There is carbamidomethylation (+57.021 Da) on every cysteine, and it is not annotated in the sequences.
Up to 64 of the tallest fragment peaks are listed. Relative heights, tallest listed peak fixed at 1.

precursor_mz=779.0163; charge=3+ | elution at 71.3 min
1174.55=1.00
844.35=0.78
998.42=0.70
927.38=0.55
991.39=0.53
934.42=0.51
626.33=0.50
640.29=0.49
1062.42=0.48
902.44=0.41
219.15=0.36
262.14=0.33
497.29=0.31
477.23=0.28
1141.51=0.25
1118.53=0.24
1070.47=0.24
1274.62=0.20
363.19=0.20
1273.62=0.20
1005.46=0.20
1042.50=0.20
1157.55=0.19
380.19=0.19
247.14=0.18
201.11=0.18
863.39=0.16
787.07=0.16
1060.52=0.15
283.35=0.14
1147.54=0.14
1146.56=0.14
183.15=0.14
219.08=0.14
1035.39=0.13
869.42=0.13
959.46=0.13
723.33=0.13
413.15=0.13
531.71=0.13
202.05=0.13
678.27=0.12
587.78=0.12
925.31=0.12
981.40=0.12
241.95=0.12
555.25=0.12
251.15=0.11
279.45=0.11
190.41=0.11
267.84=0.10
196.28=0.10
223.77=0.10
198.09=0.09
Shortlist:
* FVIHEFEGTGGVAM[Oxidation]GM[Oxidation]YNTDK, 0.99
Calculated monoisotopic mass: 2334.0297 Da; Mass error: -1.1 ppm; Bond coverage: 14 of 20; Protein match: Isocitrate dehydrogenase [NADP] (idh1, A0A8C4IYQ0); Position in protein: 183-203; Stretches of unproven order: F1-V2, I3-H4, F6-E7, G15-M16, D20-K21
Peak identities:
ion	m/z
int. AM[Oxidation]	219.08
a(2)	219.15
b(2)	247.14
int. IH	251.15
y(2)	262.14
y(3)	363.19
int. IHE	380.19
y(4)	477.23
b(4)	497.29
y(9)²⁺	531.71
b(11)²⁺	587.78
b(5)	626.33
y(5)	640.29
y(6)-CH4SO	723.33
y(7)	844.35
b(7)	902.44
y(8)-CH4SO	927.38
b(8)	959.46
y(8)	991.39
y(9)-CH4SO	998.42
b(9)-H2O	1042.50
b(9)	1060.52
y(9)	1062.42
a(11)	1146.56
b(11)	1174.55
b(12)	1273.62
b(12) M+1	1274.62

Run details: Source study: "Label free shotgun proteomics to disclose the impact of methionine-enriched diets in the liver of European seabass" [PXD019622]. Taxonomy: Dicentrarchus labrax. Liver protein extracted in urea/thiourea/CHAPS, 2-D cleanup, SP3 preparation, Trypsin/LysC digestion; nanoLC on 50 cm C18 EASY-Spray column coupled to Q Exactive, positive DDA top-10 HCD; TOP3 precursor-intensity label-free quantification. Experimental condition: material: liver; time: 85 days of feeding. Digestion enzyme: trypsin. Measurements were performed with Q Exactive as the instrument.